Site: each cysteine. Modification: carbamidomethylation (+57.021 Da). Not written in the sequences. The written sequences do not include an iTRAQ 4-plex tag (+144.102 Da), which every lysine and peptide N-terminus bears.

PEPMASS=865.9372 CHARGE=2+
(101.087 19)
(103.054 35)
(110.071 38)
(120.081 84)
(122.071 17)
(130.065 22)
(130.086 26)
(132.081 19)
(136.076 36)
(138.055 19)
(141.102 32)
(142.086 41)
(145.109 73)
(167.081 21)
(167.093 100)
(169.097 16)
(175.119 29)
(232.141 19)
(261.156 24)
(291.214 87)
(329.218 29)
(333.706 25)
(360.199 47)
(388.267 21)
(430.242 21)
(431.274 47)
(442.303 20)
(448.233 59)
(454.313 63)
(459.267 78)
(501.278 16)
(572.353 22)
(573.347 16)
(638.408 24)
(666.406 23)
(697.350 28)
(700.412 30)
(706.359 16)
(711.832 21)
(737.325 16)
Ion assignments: immonium F at 120.081, tag ion at 145.109, y(1) at 175.119, b(1) at 232.141, b(2) at 360.199, a(3) at 431.274, y(3) at 448.233, b(3) at 459.267, b(4) at 572.353, b(5) at 700.412, y(6) at 737.325
Possible peptides:
1. SQVLQFFSSDICR | 99%
Formula: C73[13C]3H119N20[15N]O23S
Calculated mass: 1729.8579 Da
Mass error: +1.1 ppm
Cleavages seen: 8 of 12
Species: Homo sapiens

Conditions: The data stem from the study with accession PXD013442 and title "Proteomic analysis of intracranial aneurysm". The sample was sourced from Homo sapiens. Recorded for this sample: material: brain vessel tissue; groups in itraq mix: control and three intracranial aneurysm subgroups (pooled). The sample was digested using trypsin. Acquisition: HCD on LTQ Orbitrap.